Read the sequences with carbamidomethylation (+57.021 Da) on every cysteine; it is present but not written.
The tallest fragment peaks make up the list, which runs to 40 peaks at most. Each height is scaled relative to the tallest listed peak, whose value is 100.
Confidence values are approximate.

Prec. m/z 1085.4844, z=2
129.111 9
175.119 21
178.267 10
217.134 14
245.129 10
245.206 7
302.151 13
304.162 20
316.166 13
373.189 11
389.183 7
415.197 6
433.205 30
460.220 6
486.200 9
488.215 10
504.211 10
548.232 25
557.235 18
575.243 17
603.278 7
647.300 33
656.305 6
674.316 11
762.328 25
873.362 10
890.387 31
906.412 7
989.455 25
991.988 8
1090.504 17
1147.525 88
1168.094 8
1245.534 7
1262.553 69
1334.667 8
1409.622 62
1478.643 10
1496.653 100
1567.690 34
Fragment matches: 175.119 y1, 304.162 y2, 433.205 y3, 548.232 y4, 647.300 y5, 762.328 y6, 890.387 y7, 989.455 y8, 1090.504 y9, 1147.525 y10, 1262.553 y11, 1409.622 y12, 1496.653 y13, 1567.690 y14, 906.412 y16^2, 603.278 b6, 674.316 b7, 415.197 y3-H2O, 873.362 y7-NH3, 1245.534 y11-NH3, 1478.643 y13-H2O, 656.305 b7-H2O, 217.134 internal-PF-CO, 245.129 internal-PF, 302.151 internal-GPF, 316.166 internal-PFA, 373.189 internal-GPFA
Putative peptide: VSDGPFASFN[Deamidated]GTVQDVDEER - high, 99%
Theoretical neutral mass: 2168.9498 Da; Precursor error: +2.0 ppm; Bonds covered: 15 of 19; Source protein: Transcription termination/antitermination protein NusG (nusG, Q2K9M9); Residues: 131-150; Order not fixed by the main ion series: V1-G4, P5-F6

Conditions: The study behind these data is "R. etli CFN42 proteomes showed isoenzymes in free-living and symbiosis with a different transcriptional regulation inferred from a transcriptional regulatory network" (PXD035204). Sampled organism(s): Rhizobium etli CFN 42. Conditions of this sample: strain: CFN42; material: free-living cells; setting: free-living culture; time: 6 h growth; medium: minimal medium with ammonium chloride and succinate. Enzymatic digestion was performed using trypsin. Which instrument and fragmentation? LTQ and HCD.